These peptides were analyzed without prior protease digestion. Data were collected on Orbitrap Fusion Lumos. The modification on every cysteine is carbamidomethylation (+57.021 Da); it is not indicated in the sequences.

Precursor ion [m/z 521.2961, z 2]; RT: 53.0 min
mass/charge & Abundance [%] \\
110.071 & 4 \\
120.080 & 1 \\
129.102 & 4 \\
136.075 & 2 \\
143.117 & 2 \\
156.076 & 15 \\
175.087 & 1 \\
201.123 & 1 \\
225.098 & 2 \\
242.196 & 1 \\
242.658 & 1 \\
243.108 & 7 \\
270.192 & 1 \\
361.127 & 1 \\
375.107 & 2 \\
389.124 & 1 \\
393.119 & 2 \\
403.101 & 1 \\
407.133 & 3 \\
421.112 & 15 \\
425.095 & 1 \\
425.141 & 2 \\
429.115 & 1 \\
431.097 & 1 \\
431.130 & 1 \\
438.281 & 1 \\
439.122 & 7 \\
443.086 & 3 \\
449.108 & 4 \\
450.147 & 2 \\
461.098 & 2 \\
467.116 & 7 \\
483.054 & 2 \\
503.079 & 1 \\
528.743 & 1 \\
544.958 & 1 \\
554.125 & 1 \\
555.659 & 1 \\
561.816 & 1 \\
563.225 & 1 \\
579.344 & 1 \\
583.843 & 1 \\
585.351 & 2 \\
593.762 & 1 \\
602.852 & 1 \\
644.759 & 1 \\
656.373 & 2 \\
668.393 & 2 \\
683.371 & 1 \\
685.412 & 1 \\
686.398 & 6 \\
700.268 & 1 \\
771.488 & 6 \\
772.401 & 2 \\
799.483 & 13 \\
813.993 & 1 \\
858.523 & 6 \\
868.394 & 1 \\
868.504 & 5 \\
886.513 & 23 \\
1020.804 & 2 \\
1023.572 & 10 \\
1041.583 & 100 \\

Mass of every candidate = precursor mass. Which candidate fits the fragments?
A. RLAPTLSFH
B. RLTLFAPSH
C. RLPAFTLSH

The peptide is RLPAFTLSH (C). How many b and y ions does each candidate match? 5 for A, 6 for B and 9 for C.

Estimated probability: 0.99
Interpreted peaks:
- immonium H, 110.071
- immonium F, 120.080
- y(1), 156.076
- y(2)-H2O, 225.098
- a(2), 242.196
- y(2), 243.108
- b(2), 270.192
- b(4), 438.281
- b(5), 585.351
- b(6)-H2O, 668.393
- b(6), 686.398
- a(7), 771.488
- y(7), 772.401
- b(7), 799.483
- a(8), 858.523
- b(8)-H2O, 868.504
- b(8), 886.513
- precursor, 1041.583